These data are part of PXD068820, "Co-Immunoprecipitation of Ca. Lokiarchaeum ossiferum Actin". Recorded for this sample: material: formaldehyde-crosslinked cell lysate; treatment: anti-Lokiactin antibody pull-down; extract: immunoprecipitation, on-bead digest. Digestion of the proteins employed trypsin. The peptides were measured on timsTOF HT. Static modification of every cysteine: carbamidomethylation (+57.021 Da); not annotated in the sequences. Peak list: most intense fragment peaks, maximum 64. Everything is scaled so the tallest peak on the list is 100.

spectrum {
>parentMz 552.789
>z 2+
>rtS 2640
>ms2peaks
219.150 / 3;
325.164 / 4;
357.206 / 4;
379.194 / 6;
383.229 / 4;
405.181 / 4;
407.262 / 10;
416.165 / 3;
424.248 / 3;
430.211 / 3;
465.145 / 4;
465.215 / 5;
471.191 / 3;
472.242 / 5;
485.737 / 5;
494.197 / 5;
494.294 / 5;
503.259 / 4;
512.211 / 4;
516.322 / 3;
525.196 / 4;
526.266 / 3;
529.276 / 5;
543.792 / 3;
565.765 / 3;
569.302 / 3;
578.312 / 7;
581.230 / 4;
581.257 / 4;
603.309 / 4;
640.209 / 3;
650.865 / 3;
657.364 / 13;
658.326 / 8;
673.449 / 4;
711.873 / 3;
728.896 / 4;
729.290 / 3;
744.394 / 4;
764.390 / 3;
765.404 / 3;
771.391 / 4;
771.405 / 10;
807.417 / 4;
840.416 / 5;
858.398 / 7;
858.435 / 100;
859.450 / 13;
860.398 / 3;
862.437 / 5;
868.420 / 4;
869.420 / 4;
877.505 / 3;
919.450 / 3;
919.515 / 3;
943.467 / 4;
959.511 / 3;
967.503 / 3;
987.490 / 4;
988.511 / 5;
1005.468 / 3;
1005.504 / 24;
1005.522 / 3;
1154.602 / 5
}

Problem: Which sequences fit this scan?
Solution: {"VFSNYSFLK": "99%"}

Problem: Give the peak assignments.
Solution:
y_3 407.262
y_4 494.294
y_5 657.364
y_6 771.405
y_7 858.435
y_8 1005.504
y_8^2 503.259
y_7-H2O 840.416
y_8-H2O 987.490
b_4-H2O 430.211
a_2 219.150
parent-H2O^2 543.792
internal FSNY 512.211

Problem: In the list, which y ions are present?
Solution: y3, y4, y5, y6, y7 and y8.

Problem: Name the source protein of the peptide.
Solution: 4Fe-4S ferredoxin-type domain-containing protein (NEF87_003656, A0ABY6HXS6), residues 247 to 255.